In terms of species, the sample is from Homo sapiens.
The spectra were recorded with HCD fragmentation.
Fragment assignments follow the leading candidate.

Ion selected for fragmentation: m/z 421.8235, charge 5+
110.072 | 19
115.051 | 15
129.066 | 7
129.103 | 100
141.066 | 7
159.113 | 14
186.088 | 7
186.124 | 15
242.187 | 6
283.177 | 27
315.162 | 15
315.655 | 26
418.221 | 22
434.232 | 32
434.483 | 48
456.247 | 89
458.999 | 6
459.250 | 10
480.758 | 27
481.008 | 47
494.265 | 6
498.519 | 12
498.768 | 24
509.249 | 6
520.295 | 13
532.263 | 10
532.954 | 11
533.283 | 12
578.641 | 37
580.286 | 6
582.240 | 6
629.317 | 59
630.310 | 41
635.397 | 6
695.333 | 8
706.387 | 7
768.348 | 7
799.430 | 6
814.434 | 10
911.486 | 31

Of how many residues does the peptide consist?
20 residues in total.

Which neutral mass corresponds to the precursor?
Multiplying (m/z − 1.00728) by 5 gives a neutral mass of 2104.081 Da.

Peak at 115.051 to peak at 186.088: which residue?
The spacing of 71.037 matches alanine (A), whose residue mass is 71.037.

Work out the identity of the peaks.
418.221 -> y3 +GWR, 532.263 -> y4 +N, 629.317 -> y5 +P, 315.162 -> y5++, 814.434 -> y7 +GK, 911.486 -> y8 +P, 456.247 -> y8++, 520.295 -> y9++ +K, 706.387 -> y12++ +MQL, 532.954 -> y14+++ +NA, 578.641 -> y15+++ +H, 115.051 -> b2 +GG, 186.088 -> b3 +A, 509.249 -> b6 +SVH, 129.066 -> internal GA, 186.124 -> internal GK, 242.187 -> internal LK, 283.177 -> internal KPG, 110.072 -> imm(H), 533.283 -> y14+++ isotope

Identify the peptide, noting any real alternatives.
GGASVHNAMQLKPGKPNGWR (0.99)

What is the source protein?
ADP-ribosylhydrolase ARH1 (ADPRH, P54922), residues 100 to 119.

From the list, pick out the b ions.
b2, b3 and b6.

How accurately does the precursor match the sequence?
Computed m/z 421.8222, giving +3.0 ppm error.

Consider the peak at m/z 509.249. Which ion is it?
The ion at m/z 509.249 is b6, corresponding to the first 6 residues (GGASVH), charge 1+.